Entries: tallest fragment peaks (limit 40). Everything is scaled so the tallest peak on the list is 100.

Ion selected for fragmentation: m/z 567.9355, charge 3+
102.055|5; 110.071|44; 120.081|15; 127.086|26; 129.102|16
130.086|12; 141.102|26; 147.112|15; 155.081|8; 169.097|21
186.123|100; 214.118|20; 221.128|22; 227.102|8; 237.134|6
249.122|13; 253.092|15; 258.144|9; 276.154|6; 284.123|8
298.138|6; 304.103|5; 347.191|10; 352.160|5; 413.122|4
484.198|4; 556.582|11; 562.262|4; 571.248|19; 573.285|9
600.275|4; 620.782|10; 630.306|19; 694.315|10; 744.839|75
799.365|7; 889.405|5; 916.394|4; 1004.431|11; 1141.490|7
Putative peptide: NVTFVHDC[Carbamidomethyl]VGPEAEK
Confidence: secure, 99%
Also possible: none in contention
PTMs: carbamidomethylation on C8 | Chemical formula: C73H112N20O25S | Mass error: +1.1 ppm | Intensity explained: 87% | Cleavages seen: 11 of 14 | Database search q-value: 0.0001
Labelled peaks: 186.12 a2+; 744.84 y13++; 110.07 immonium H; 127.09 int GP-CO; 221.13 int TF-CO; 214.12 b2+; 630.31 y6+; 571.25 y10++; 129.10 y1-H2O+; 120.08 immonium F; 147.11 y1+; 253.09 int HD; 249.12 int TF; 130.09 y1-NH3+; 1004.43 y9+; 694.32 y12++; 620.78 y11++; 347.19 y3+; 573.29 y5+; 258.14 y2-H2O+; 227.10 int PE; 284.12 int GPE; 155.08 int GP; 1141.49 y10+; 237.13 int VH; 276.15 y2+; 298.14 b3-NH3+; 889.41 y8+; 102.06 immonium E; 352.16 int VHD; 562.26 parent-NH3+++; 413.12 int HDC[Carbamidomethyl]

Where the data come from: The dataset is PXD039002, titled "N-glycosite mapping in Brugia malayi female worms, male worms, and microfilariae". The material is from Brugia malayi. Recorded for this sample: material: whole worms; time: adult male; treatment: PNGase F deglycosylation in 18O water; extract: total tryptic peptides (no enrichment). The digesting enzyme was trypsin. Instrument used: Q Exactive.